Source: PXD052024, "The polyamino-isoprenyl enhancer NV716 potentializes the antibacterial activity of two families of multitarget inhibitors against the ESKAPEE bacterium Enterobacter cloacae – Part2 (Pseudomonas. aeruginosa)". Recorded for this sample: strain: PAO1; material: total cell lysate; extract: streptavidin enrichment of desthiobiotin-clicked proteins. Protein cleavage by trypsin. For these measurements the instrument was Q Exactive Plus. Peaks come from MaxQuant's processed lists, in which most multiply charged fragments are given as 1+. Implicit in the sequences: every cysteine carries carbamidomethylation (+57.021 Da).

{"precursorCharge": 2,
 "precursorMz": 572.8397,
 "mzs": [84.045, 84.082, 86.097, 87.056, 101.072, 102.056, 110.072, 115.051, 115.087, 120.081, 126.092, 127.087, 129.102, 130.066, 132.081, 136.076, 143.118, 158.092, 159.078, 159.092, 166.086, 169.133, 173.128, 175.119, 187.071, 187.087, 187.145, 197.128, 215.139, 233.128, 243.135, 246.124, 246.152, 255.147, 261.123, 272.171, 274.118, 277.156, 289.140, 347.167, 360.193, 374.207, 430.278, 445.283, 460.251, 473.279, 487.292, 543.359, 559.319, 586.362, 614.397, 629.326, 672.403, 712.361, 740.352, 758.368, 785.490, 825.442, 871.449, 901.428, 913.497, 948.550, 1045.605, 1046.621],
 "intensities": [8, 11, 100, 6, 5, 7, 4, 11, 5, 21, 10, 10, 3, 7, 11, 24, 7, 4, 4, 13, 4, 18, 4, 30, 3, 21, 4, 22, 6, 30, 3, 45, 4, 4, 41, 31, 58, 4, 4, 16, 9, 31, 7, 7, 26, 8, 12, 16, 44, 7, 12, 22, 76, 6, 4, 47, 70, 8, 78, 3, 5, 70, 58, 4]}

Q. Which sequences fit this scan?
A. VPYLLVIGDR
Certainty: confident

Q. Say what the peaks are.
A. 86.097 -> immonium L/I; 672.403 -> y6; 785.490 -> y7; 948.550 -> y8; 1045.605 -> y9; 559.319 -> y5; 261.123 -> int(PY); 374.207 -> int(PYL); 233.128 -> int(PY-CO); 175.119 -> y1; 460.251 -> y4; 136.076 -> immonium Y; 197.128 -> b2; 169.133 -> a2; 347.167 -> y3; 487.292 -> int(PYLL); 360.193 -> b3; 473.279 -> b4; 586.362 -> b5; 445.283 -> a4; 277.156 -> int(YL); 158.092 -> y1-NH3

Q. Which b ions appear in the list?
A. b2, b3, b4 and b5.